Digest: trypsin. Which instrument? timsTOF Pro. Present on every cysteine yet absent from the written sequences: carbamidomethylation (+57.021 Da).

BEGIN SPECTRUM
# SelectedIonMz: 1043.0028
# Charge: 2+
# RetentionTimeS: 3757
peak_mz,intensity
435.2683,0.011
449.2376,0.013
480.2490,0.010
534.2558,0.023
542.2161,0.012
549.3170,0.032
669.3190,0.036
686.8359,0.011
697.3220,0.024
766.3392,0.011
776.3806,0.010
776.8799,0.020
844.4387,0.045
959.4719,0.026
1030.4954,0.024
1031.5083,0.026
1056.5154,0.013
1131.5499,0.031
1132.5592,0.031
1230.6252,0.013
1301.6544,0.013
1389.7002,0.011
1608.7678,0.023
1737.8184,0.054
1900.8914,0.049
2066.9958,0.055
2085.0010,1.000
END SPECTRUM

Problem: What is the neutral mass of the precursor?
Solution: Subtract 1.00728 from the m/z and multiply the result by 2: 2083.991 Da.

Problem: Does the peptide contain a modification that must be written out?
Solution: None.

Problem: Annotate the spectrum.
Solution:
435.2683  y3+
534.2558  b5+
549.3170  y4+
669.3190  a6+
697.3220  b6+
766.3392  b7-H2O+
776.3806  y14++
844.4387  y7+
959.4719  y8+
1030.4954  y9+
1131.5499  y10+
1132.5592  y10+ iso1
1230.6252  y11+
1301.6544  y12+
1608.7678  y15+
1737.8184  y16+
1900.8914  y17+
2085.0010  precursor+

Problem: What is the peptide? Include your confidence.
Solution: ALYEGYSAVTADGTHNFLR, probability 0.99

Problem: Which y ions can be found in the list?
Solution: y3, y4, y7, y8, y9, y10, y11, y12, y14, y15, y16 and y17.